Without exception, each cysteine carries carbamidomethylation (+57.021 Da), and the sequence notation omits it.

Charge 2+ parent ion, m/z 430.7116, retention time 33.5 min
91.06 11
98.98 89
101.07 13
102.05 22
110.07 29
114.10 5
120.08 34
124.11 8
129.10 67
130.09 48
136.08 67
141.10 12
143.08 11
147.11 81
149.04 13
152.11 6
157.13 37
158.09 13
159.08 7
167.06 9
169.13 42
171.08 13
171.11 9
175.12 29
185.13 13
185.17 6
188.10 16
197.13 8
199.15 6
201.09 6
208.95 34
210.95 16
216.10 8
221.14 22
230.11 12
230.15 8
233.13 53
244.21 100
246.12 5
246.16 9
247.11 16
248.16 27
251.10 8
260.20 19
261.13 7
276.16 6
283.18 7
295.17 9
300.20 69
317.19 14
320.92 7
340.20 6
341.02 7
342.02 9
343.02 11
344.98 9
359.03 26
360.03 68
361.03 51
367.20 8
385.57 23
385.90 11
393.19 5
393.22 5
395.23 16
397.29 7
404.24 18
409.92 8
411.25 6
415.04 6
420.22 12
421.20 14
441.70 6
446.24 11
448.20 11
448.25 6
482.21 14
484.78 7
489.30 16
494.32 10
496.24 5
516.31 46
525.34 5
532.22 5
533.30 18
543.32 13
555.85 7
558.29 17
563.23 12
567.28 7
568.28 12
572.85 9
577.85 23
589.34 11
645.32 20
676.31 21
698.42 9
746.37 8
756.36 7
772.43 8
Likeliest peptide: NTSYFTK (prob. 0.99)
Elemental formula: C39H57N9O13 | Monoisotopic mass: 859.4076 Da | Precursor mass error: +1.2 ppm | Share of listed intensity explained: 22% | Cleavages seen: 6 of 6 | Protein's organism: Entamoeba histolytica | Precursor neutral mass: 859.409 Da | Residues whose order the peaks leave open: none
Labelled peaks: F immonium = 120.08 | y1-H2O = 129.10 | y1-NH3 = 130.09 | Y immonium = 136.08 | y1 = 147.11 | a2 = 188.10 | b2 = 216.10 | y2-H2O = 230.15 | y2 = 248.16 | y3 = 395.23 | y4 = 558.29 | y5 = 645.32 | y6 = 746.37

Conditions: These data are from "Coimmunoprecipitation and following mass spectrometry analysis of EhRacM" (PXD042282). This sample is of Entamoeba histolytica HM-1:IMSS origin. Recorded for this sample: strain: HM-1:IMSS; material: trophozoites; genotype: empty vector (pEhEx-HA mock); treatment: DSP crosslinking; medium: BIS medium; extract: anti-HA co-immunoprecipitation eluate. Proteolysis: trypsin. For these measurements the instrument was Orbitrap Fusion Lumos.